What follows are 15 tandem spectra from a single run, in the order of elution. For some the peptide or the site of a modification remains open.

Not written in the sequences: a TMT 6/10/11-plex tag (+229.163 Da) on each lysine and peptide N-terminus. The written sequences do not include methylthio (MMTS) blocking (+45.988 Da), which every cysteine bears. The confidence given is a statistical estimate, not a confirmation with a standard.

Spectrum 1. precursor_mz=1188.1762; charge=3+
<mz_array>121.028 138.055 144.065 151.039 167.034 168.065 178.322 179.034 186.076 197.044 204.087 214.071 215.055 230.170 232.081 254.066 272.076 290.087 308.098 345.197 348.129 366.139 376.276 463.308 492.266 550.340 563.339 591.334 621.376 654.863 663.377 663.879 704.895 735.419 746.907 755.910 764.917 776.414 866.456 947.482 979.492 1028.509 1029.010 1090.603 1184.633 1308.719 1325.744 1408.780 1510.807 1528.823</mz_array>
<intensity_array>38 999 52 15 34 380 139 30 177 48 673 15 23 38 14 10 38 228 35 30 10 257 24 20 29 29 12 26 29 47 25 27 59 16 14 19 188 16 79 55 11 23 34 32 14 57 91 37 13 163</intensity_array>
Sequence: DFVN[Glycan:HexNAc4Hex5NeuGc2]ASSK - 0.90
Formula: C137[13C]8H234N18[15N]2O81
Calculated monoisotopic mass: 3561.5015 Da
Matched intensity: 84%
Species: Mus musculus
Observed mass: 3561.507 Da
Ions assigned: [(376.276, "y1"), (463.308, "y2"), (550.340, "y3"), (621.376, "y4"), (735.419, "y5"), (345.197, "b1"), (492.266, "b2"), (591.334, "b3"), (776.414, "b5"), (563.339, "a3"), (138.055, "HexNAc fragment"), (144.065, "HexNAc fragment"), (168.065, "HexNAc-2H2O"), (186.076, "HexNAc-H2O"), (204.087, "HexNAc"), (290.087, "NeuGc-H2O"), (308.098, "NeuGc"), (366.139, "HexHexNAc"), (663.377, "Y0^2"), (764.917, "Y1^2"), (866.456, "Y2^2"), (947.482, "Y3^2"), (1028.509, "Y4^2"), (1325.744, "Y0"), (1528.823, "Y1"), (230.170, "intact tag"), (663.879, "Y0^2 isotope"), (1029.010, "Y4^2 isotope")]

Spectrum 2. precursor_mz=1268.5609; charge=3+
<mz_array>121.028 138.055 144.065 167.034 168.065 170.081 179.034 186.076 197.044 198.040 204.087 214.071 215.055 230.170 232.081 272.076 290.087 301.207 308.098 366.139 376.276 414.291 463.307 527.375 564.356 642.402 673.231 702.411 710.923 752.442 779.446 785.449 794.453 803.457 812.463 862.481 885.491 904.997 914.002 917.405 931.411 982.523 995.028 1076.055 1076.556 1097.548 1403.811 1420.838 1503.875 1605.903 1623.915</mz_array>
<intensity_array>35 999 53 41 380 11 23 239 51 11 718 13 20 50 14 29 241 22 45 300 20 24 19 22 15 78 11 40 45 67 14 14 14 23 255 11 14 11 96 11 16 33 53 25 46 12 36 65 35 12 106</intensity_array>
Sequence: AILDN[Glycan:HexNAc4Hex5Fuc1NeuGc2]TTSK - 0.90
Formula: C146[13C]8H257N19[15N]2O87
Calculated monoisotopic mass: 3802.6541 Da
Matched intensity: 87%
Observed mass: 3802.661 Da
Ions assigned: [(376.276, "y1"), (463.307, "y2"), (564.356, "y3"), (779.446, "y5"), (301.207, "b1"), (414.291, "b2"), (527.375, "b3"), (642.402, "b4"), (138.055, "HexNAc fragment"), (144.065, "HexNAc fragment"), (168.065, "HexNAc-2H2O"), (186.076, "HexNAc-H2O"), (204.087, "HexNAc"), (290.087, "NeuGc-H2O"), (308.098, "NeuGc"), (366.139, "HexHexNAc"), (710.923, "Y0^2"), (812.463, "Y1^2"), (885.491, "Y1+Fuc^2"), (914.002, "Y2^2"), (995.028, "Y3^2"), (1076.055, "Y4^2"), (1420.838, "Y0"), (1623.915, "Y1"), (230.170, "intact tag"), (1076.556, "Y4^2 isotope")]

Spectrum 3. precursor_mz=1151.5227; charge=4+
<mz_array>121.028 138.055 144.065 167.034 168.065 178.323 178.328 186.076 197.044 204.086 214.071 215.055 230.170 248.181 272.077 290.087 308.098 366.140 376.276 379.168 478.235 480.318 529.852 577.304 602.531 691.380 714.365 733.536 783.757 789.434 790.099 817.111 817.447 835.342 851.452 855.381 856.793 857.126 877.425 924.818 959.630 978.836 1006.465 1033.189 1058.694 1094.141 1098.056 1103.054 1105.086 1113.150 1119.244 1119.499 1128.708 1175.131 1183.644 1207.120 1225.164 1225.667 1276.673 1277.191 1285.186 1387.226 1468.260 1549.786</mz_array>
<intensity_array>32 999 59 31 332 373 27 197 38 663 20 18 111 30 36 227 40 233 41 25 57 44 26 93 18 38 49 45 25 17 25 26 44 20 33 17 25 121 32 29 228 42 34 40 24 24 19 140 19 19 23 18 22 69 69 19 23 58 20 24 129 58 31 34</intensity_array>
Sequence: CVVHYEN[Glycan:HexNAc4Hex5NeuGc2]STVPEKK - 0.90
Formula: C180[13C]12H311N28[15N]3O92S2
Calculated monoisotopic mass: 4602.0365 Da
Matched intensity: 72%
Species: Mus musculus
Observed mass: 4602.062 Da
Ions assigned: [(376.276, "y1"), (733.536, "y2"), (959.630, "y4"), (480.318, "y4^2"), (1058.694, "y5"), (529.852, "y5^2"), (379.168, "b1"), (478.235, "b2"), (577.304, "b3"), (714.365, "b4"), (877.425, "b5"), (1006.465, "b6"), (138.055, "HexNAc fragment"), (144.065, "HexNAc fragment"), (168.065, "HexNAc-2H2O"), (186.076, "HexNAc-H2O"), (204.086, "HexNAc"), (290.087, "NeuGc-H2O"), (308.098, "NeuGc"), (366.140, "HexHexNAc"), (789.434, "Y0^3"), (857.126, "Y1^3"), (924.818, "Y2^3"), (978.836, "Y3^3"), (1183.644, "Y0^2"), (1285.186, "Y1^2"), (230.170, "intact tag")]

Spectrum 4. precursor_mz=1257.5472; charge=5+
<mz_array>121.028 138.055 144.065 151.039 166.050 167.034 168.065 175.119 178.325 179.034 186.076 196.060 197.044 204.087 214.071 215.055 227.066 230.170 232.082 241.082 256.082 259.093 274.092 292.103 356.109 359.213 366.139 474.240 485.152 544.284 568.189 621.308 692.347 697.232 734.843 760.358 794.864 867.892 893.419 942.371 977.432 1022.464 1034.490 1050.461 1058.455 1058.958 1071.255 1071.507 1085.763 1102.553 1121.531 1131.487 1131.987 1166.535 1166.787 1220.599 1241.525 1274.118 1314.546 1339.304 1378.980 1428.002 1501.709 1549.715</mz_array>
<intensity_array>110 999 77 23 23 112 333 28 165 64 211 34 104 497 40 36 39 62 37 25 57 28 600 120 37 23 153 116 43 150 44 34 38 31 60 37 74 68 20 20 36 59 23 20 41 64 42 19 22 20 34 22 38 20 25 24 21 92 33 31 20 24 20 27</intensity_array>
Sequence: unassigned
Observed mass: 6282.700 Da

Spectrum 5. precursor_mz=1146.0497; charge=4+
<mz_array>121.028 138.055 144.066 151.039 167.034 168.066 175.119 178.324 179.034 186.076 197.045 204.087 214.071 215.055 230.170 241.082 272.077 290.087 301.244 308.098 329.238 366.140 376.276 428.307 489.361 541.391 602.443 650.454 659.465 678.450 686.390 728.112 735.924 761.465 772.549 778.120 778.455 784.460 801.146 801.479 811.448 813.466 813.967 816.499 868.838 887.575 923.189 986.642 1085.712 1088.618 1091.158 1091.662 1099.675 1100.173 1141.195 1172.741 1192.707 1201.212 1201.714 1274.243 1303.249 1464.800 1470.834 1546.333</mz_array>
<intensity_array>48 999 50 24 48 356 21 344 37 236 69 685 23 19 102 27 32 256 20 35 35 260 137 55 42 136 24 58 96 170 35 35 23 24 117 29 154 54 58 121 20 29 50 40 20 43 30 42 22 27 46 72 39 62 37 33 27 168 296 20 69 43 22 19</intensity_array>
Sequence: VVLHPN[Glycan:HexNAc4Hex5Fuc1NeuGc2]HSVVDIGLIK - 0.90
Formula: C186[13C]8H320N30[15N]2O92
Calculated monoisotopic mass: 4580.1554 Da
Matched intensity: 76%
Species: Mus musculus
Observed mass: 4580.170 Da
Ions assigned: [(376.276, "y1"), (489.361, "y2"), (602.443, "y3"), (659.465, "y4"), (772.549, "y5"), (887.575, "y6"), (986.642, "y7"), (1085.712, "y8"), (1172.741, "y9"), (329.238, "b1"), (428.307, "b2"), (541.391, "b3"), (678.450, "b4"), (301.244, "a1"), (650.454, "a4"), (138.055, "HexNAc fragment"), (144.066, "HexNAc fragment"), (168.066, "HexNAc-2H2O"), (186.076, "HexNAc-H2O"), (204.087, "HexNAc"), (290.087, "NeuGc-H2O"), (308.098, "NeuGc"), (366.140, "HexHexNAc"), (801.146, "Y1^3"), (868.838, "Y2^3"), (1099.675, "Y0^2"), (1201.212, "Y1^2"), (1274.243, "Y1+Fuc^2"), (1464.800, "Y4^2"), (230.170, "intact tag"), (801.479, "Y1^3 isotope"), (1100.173, "Y0^2 isotope"), (1201.714, "Y1^2 isotope")]

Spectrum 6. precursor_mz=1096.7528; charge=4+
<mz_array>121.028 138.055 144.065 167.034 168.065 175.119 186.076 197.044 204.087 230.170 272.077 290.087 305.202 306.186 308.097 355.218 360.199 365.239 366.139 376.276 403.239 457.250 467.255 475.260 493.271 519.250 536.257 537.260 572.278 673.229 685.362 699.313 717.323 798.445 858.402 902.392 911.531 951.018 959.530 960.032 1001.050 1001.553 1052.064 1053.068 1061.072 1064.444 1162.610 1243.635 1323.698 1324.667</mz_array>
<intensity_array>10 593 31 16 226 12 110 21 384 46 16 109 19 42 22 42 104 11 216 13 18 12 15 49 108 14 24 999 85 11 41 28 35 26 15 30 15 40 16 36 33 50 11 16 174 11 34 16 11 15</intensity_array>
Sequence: YTGNASALLILPDQGR, glycosylated (about 2466 Da of glycan, composition uncertain) - 0.90
Observed mass: 4382.982 Da
Ions assigned: [(175.119, "y1"), (360.199, "y3"), (572.278, "y5"), (685.362, "y6"), (798.445, "y7"), (911.531, "y8"), (365.239, "a1"), (138.055, "HexNAc fragment"), (144.065, "HexNAc fragment"), (168.065, "HexNAc-2H2O"), (186.076, "HexNAc-H2O"), (204.087, "HexNAc"), (366.139, "HexHexNAc"), (959.530, "Y0^2"), (1061.072, "Y1^2"), (1162.610, "Y2^2"), (1243.635, "Y3^2"), (1324.667, "Y4^2"), (230.170, "intact tag"), (960.032, "Y0^2 isotope")]

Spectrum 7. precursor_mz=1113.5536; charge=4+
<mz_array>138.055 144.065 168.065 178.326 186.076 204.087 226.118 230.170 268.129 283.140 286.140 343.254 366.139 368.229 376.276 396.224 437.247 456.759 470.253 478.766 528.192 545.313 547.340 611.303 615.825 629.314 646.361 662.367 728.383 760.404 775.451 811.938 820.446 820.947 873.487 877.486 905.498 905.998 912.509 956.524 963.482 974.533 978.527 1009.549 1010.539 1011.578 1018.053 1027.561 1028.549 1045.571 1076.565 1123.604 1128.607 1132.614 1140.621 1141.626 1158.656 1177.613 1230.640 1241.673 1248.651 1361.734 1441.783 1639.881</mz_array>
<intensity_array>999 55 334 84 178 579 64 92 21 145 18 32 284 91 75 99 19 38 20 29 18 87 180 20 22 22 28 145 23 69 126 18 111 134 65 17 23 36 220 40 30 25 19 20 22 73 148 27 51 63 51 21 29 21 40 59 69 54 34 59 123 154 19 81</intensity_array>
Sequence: unknown
Observed mass: 4450.185 Da

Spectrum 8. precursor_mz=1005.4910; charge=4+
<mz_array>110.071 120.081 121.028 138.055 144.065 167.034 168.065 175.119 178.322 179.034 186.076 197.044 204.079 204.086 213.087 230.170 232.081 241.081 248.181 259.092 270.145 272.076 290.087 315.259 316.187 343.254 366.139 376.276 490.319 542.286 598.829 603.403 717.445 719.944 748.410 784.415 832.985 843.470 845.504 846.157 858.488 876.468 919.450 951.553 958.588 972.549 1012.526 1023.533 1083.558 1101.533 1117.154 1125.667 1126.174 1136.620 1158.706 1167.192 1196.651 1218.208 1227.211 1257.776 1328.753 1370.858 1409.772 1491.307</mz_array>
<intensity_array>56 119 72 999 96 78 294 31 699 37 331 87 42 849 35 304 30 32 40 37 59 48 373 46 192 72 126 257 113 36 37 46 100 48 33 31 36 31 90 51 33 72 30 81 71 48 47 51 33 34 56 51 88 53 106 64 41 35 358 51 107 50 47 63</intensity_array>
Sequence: IN[Glycan:HexNAc4Hex4NeuGc1]NTHALVSLLQNLNK isolated at M+1 - 0.90
Formula: C161[13C]8H283N31[15N]2O77
Calculated monoisotopic mass: 4016.9453 Da
Matched intensity: 65%
Species: Mus musculus
Observed mass: 4017.935 Da (M+1 peak)
Ions assigned: [(376.276, "y1"), (490.319, "y2"), (603.403, "y3"), (717.445, "y4"), (845.504, "y5"), (958.588, "y6"), (1158.706, "y8"), (1257.776, "y9"), (1370.858, "y10"), (343.254, "b1"), (315.259, "a1"), (138.055, "HexNAc fragment"), (144.065, "HexNAc fragment"), (168.065, "HexNAc-2H2O"), (186.076, "HexNAc-H2O"), (204.086, "HexNAc"), (290.087, "NeuGc-H2O"), (366.139, "HexHexNAc"), (1125.667, "Y0^2"), (1227.211, "Y1^2"), (1328.753, "Y2^2"), (1409.772, "Y3^2"), (110.071, "immonium H"), (230.170, "intact tag"), (1126.174, "Y0^2 isotope")]

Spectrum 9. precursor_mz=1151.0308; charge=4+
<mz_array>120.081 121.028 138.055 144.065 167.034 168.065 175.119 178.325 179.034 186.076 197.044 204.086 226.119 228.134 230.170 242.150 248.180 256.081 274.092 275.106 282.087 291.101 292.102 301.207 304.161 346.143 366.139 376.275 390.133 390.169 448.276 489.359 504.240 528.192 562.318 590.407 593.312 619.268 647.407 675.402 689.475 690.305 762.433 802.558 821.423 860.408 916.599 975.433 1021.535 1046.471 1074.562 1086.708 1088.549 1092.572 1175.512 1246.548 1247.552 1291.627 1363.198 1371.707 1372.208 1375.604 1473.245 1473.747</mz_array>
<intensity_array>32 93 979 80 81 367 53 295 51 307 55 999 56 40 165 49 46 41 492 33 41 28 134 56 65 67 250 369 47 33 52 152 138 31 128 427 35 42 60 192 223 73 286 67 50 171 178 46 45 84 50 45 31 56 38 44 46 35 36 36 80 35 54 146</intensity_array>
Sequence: AFNISPNDTSSGSCGINLVTLK with an N-glycan of about 1858 Da, composition not settled, taking the precursor as the M+1 isotope peak - 0.90
Observed mass: 4600.094 Da
Ions assigned: [(376.275, "y1"), (489.359, "y2"), (590.407, "y3"), (689.475, "y4"), (802.558, "y5"), (916.599, "y6"), (1086.708, "y8"), (301.207, "b1"), (448.276, "b2"), (562.318, "b3"), (675.402, "b4"), (762.433, "b5"), (1088.549, "b8"), (647.407, "a4"), (138.055, "HexNAc fragment"), (144.065, "HexNAc fragment"), (168.065, "HexNAc-2H2O"), (186.076, "HexNAc-H2O"), (204.086, "HexNAc"), (366.139, "HexHexNAc"), (528.192, "Hex2HexNAc"), (1371.707, "Y0^2"), (1473.245, "Y1^2"), (228.134, "int. NI"), (120.081, "immonium F"), (230.170, "intact tag"), (1372.208, "Y0^2 isotope"), (1473.747, "Y1^2 isotope")]

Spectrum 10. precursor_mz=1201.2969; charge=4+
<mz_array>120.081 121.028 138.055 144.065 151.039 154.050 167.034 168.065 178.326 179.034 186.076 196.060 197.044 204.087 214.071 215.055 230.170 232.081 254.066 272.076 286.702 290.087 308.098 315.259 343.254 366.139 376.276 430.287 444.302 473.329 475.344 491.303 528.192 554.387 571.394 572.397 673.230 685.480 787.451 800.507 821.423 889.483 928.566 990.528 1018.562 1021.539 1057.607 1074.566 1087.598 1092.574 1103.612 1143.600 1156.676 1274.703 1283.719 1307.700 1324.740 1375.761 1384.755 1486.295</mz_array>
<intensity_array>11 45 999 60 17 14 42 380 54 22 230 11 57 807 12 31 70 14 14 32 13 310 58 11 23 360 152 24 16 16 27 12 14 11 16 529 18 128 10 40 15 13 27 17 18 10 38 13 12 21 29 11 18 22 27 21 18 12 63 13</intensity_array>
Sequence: LTN[Glycan:HexNAc4Hex5NeuGc2]QTLGFSFAVEQDIPVK - 0.90
Formula: C196[13C]8H327N31[15N]2O97
Calculated monoisotopic mass: 4801.1879 Da
Matched intensity: 86%
Species: Mus musculus
Observed mass: 4801.158 Da
Ions assigned: [(376.276, "y1"), (475.344, "y2"), (572.397, "y3"), (286.702, "y3^2"), (685.480, "y4"), (800.507, "y5"), (928.566, "y6"), (1057.607, "y7"), (1156.676, "y8"), (343.254, "b1"), (444.302, "b2"), (787.451, "b5"), (554.387, "y3-18"), (1087.598, "b8-17"), (315.259, "a1"), (138.055, "HexNAc fragment"), (144.065, "HexNAc fragment"), (168.065, "HexNAc-2H2O"), (186.076, "HexNAc-H2O"), (204.087, "HexNAc"), (290.087, "NeuGc-H2O"), (308.098, "NeuGc"), (366.139, "HexHexNAc"), (528.192, "Hex2HexNAc"), (1384.755, "Y1^2"), (1486.295, "Y2^2"), (120.081, "immonium F"), (230.170, "intact tag")]

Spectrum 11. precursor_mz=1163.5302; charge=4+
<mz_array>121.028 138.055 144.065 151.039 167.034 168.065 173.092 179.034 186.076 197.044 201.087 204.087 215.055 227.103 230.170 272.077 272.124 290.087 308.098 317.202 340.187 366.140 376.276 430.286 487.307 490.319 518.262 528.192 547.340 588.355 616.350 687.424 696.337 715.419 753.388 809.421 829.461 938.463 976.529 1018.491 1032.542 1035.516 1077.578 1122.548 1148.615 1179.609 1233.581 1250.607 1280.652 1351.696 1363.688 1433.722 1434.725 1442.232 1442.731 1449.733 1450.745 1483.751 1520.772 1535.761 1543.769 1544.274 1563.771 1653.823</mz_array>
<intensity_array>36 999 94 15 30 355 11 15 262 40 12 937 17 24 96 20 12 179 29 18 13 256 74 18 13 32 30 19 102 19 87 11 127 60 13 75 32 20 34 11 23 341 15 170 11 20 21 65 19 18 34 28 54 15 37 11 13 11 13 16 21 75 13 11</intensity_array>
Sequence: SLGEVN[Glycan:HexNAc4Hex4NeuGc1]FTATAEALQSPELCGNK - 0.90
Formula: C185[13C]8H314N34[15N]2O90S2
Calculated monoisotopic mass: 4650.0751 Da
Matched intensity: 92%
Species: Mus musculus
Observed mass: 4650.092 Da
Ions assigned: [(376.276, "y1"), (490.319, "y2"), (547.340, "y3"), (696.337, "y4"), (809.421, "y5"), (938.463, "y6"), (1035.516, "y7"), (518.262, "y7^2"), (1122.548, "y8"), (1250.607, "y9"), (1363.688, "y10"), (1434.725, "y11"), (1563.771, "y12"), (317.202, "b1"), (430.286, "b2"), (487.307, "b3"), (616.350, "b4"), (715.419, "b5"), (829.461, "b6"), (976.529, "b7"), (1077.578, "b8"), (1148.615, "b9"), (1449.733, "b12"), (1520.772, "b13"), (1018.491, "y7-17"), (1233.581, "y9-17"), (588.355, "a4"), (687.424, "a5"), (138.055, "HexNAc fragment"), (144.065, "HexNAc fragment"), (168.065, "HexNAc-2H2O"), (186.076, "HexNAc-H2O"), (204.087, "HexNAc"), (290.087, "NeuGc-H2O"), (308.098, "NeuGc"), (366.140, "HexHexNAc"), (528.192, "Hex2HexNAc"), (1442.232, "Y0^2"), (1543.769, "Y1^2"), (173.092, "int. TA"), (201.087, "int. AE"), (227.103, "int. PE"), (272.124, "int. AEA"), (340.187, "int. PEL"), (230.170, "intact tag"), (1442.731, "Y0^2 isotope"), (1450.745, "b12 isotope")]

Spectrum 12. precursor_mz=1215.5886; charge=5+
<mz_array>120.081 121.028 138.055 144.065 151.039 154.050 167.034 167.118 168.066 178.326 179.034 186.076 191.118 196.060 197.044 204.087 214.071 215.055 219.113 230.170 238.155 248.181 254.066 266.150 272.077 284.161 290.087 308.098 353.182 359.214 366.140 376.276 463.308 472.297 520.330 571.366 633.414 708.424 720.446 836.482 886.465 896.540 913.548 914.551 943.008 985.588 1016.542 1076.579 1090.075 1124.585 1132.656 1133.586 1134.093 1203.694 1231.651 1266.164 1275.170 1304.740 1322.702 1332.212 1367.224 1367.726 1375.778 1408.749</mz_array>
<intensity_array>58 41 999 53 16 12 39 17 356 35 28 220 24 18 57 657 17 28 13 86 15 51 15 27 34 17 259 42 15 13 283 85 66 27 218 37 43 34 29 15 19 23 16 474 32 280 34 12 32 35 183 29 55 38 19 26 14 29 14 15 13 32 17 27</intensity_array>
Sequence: no confident match
Observed mass: 6072.907 Da

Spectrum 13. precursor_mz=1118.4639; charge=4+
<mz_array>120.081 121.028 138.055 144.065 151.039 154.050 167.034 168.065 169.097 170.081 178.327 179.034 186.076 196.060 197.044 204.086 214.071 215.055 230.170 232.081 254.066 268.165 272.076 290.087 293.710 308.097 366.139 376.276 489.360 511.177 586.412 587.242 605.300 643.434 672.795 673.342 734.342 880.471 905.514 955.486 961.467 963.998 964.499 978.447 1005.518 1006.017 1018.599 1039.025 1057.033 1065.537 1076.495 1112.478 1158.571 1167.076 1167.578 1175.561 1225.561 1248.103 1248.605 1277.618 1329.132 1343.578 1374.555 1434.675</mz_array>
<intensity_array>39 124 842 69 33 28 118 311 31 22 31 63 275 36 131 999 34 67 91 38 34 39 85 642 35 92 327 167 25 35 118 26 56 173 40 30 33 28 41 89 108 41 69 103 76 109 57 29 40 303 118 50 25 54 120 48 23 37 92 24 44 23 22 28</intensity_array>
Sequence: N[Glycan:HexNAc4Hex5NeuGc3]STLCDLCIGPLK - 0.90
Formula: C171[13C]8H298N24[15N]2O95S4
Calculated monoisotopic mass: 4469.8379 Da
Matched intensity: 71%
Observed mass: 4469.826 Da
Ions assigned: [(376.276, "y1"), (489.360, "y2"), (586.412, "y3"), (293.710, "y3^2"), (643.434, "y4"), (905.514, "y6"), (1018.599, "y7"), (138.055, "HexNAc fragment"), (144.065, "HexNAc fragment"), (168.065, "HexNAc-2H2O"), (186.076, "HexNAc-H2O"), (204.086, "HexNAc"), (290.087, "NeuGc-H2O"), (308.097, "NeuGc"), (366.139, "HexHexNAc"), (963.998, "Y0^2"), (1065.537, "Y1^2"), (1167.076, "Y2^2"), (1248.103, "Y3^2"), (1329.132, "Y4^2"), (268.165, "int. IGP"), (230.170, "intact tag"), (964.499, "Y0^2 isotope"), (1167.578, "Y2^2 isotope"), (1248.605, "Y3^2 isotope")]

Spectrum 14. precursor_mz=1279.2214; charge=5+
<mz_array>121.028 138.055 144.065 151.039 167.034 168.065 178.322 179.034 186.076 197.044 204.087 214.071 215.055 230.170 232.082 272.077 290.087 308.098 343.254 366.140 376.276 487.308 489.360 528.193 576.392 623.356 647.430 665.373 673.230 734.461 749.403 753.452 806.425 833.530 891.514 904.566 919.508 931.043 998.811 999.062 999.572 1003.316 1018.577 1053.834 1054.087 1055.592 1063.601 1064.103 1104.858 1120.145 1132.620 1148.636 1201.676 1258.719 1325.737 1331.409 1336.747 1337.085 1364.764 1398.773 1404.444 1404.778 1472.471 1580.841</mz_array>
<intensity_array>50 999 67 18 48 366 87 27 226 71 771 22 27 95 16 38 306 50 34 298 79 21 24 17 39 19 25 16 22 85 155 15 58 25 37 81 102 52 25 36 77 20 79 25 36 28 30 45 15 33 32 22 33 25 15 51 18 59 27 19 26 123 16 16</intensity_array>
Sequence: LGSFDGLVNLTFIYLQHNQLKEDAVSASLK with an N-glycan of about 2384 Da, composition not settled - 0.90
Observed mass: 6391.071 Da
Ions assigned: [(376.276, "y1"), (489.360, "y2"), (576.392, "y3"), (647.430, "y4"), (734.461, "y5"), (833.530, "y6"), (904.566, "y7"), (1148.636, "y9"), (753.452, "y10^2"), (931.043, "y13^2"), (999.572, "y14^2"), (1063.601, "y15^2"), (1120.145, "y16^2"), (1201.676, "y17^2"), (343.254, "b1"), (487.308, "b3"), (749.403, "b5"), (806.425, "b6"), (919.508, "b7"), (1018.577, "b8"), (1132.620, "b9"), (891.514, "a7"), (138.055, "HexNAc fragment"), (144.065, "HexNAc fragment"), (168.065, "HexNAc-2H2O"), (186.076, "HexNAc-H2O"), (204.087, "HexNAc"), (366.140, "HexHexNAc"), (528.193, "Hex2HexNAc"), (1336.747, "Y0^3"), (1404.444, "Y1^3"), (230.170, "intact tag"), (1064.103, "y15^2 isotope"), (1337.085, "Y0^3 isotope"), (1404.778, "Y1^3 isotope")]

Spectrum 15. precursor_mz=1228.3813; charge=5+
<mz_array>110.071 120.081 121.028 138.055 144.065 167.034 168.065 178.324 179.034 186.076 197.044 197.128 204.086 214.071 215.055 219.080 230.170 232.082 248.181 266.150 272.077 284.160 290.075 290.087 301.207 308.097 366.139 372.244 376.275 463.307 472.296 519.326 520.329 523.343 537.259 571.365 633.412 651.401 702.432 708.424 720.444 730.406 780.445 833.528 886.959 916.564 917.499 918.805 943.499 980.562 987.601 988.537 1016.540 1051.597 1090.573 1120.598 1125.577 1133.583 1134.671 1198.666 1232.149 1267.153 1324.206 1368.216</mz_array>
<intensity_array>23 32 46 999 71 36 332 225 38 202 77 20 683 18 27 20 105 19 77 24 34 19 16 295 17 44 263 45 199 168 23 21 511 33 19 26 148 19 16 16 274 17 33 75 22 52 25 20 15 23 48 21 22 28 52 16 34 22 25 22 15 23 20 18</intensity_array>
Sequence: unassigned
Observed mass: 6136.870 Da

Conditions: Sample origin: Mus musculus. Sample conditions: strain: C57BL/6J; material: quadriceps muscle; extract: TiO2 phosphopeptide enrichment (acetyl-lysine flow-through); sex: male; mixed groups: young, aged, aged + Corylin, pooled reference. The enzyme used for digestion was trypsin. For these measurements the instrument was Orbitrap Fusion Lumos.